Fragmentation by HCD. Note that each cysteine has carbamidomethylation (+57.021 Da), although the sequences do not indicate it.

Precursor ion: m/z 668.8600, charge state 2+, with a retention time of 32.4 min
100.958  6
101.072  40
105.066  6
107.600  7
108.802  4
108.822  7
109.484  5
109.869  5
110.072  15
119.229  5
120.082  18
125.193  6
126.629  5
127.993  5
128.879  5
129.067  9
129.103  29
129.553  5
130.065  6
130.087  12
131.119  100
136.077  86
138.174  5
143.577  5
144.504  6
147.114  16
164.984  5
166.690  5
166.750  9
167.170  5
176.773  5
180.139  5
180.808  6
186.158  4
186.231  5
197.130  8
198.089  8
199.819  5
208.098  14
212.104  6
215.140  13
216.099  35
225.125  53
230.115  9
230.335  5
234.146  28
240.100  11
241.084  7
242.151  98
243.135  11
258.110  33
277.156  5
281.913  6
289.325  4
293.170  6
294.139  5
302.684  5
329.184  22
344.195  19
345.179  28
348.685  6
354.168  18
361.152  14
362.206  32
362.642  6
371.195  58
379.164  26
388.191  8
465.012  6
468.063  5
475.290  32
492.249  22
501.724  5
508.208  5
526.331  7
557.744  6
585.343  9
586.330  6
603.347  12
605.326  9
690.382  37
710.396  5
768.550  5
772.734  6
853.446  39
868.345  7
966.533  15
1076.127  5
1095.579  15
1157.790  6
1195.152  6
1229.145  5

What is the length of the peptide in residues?
It contains 11 residues.

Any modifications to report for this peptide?
No.

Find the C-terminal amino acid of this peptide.
That is lysine (K).

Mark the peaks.
147.114 (y1), 234.146 (y2), 362.206 (y3), 475.290 (y4), 603.347 (y5), 690.382 (y6), 853.446 (y7), 966.533 (y8), 1095.579 (y9), 242.151 (b2), 371.195 (b3), 129.103 (y1-H2O), 130.087 (y1-NH3), 344.195 (y3-H2O), 345.179 (y3-NH3), 585.343 (y5-H2O), 293.170 (y5-H2O++), 225.125 (b2-NH3), 354.168 (b3-NH3), 198.089 (int. SQ-H2O), 215.140 (int. EI-CO), 216.099 (int. SQ), 230.115 (int. QE-CO), 240.100 (int. QE-H2O), 243.135 (int. EI), 258.110 (int. QE), 277.156 (int. IY), 329.184 (int. SQI), 361.152 (int. YSQ-H2O), 379.164 (int. YSQ), 492.249 (int. IYSQ), 101.072 (imm(Q)), 136.077 (imm(Y))

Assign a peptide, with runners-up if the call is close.
IQEIYSQIQSK (confidence 99%)

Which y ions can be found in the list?
y1, y2, y3, y4, y5, y6, y7, y8 and y9.